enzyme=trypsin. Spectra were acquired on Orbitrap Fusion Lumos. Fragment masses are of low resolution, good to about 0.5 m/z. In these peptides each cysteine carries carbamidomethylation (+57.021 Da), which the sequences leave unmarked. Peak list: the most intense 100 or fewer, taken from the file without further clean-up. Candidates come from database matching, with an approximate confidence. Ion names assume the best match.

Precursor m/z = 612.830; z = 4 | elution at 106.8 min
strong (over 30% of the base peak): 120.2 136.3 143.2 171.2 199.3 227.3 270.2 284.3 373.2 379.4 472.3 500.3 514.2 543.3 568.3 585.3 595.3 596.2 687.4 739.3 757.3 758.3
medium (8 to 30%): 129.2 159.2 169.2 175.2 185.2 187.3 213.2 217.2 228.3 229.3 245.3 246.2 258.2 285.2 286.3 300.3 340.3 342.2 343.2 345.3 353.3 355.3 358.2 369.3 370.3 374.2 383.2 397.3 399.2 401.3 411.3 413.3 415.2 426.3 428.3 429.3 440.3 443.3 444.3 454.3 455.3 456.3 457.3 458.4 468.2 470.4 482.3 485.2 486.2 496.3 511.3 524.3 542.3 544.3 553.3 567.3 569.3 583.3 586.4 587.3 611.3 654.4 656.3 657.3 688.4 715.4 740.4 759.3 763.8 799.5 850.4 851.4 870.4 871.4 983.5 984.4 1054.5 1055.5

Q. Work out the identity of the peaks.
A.
- y2 +HK, 284.3
- y3 +M, 415.2
- y6 +PMN, 757.3
- y6²⁺, 379.4
- y7 +L, 870.4
- y8 +I, 983.5
- y9 +A, 1054.5
- y13²⁺, 763.8
- b2 +GI, 171.2
- b3 +V, 270.2
- b4 +W, 456.3
- b5 +P, 553.3
- a2, 143.2
- b7 or y6-H2O, 739.3
- immonium F, 120.2
- immonium W, 159.2
- y6 M+1, 758.3

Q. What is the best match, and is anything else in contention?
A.
1. GIVWPDAIAPFQVAILPMNMHK: high

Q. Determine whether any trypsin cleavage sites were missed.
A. No missed sites.

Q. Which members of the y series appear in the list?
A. y2, y3, y6, y7, y8, y9 and y13.

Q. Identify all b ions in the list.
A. b2, b3, b4 and b5.

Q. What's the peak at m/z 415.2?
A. m/z 415.2: y3, the last 3 residues (MHK), charge 1+.